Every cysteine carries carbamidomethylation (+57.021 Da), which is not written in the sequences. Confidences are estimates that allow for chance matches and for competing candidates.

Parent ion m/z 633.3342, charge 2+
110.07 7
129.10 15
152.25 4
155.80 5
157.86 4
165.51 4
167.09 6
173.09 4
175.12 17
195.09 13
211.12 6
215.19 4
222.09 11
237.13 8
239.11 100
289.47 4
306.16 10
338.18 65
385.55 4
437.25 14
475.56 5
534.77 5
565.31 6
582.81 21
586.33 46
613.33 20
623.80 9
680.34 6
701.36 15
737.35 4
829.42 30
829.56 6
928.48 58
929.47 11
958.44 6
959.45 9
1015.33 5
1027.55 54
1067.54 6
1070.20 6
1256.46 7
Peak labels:
ion	m/z
y1	175.12
y2	338.18
y4	565.31
y5	680.34
b7	586.33
b8	701.36
b10	928.48
Candidate: ASSGALVDARYR (highly likely)
Mods: none | Molecular formula: C53H88N18O18 | Calculated mass: 1264.6524 Da | Backbone bonds with an ion: 4 of 11 | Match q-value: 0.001 | From protein: CN hydrolase domain-containing protein (AXG93_131s1200, A0A176W016) | Position in protein: 117-128 | Organism: Marchantia polymorpha | Order not shown by the fragments: A1-V7, A9-R10

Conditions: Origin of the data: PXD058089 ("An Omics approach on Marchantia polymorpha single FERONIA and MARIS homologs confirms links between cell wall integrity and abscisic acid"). Sample from Marchantia polymorpha. Recorded for this sample: run type: fraction series; material: thallus with rhizoids; pooled conditions: Tak-1, Tak-2, Mpfer-1, Mpmri-1; extract: strong cation exchange fractionation; fraction: SCX fraction 8. The sample was digested using trypsin. The peptide ions were fragmented by HCD; the mass spectrometer was Q Exactive Plus.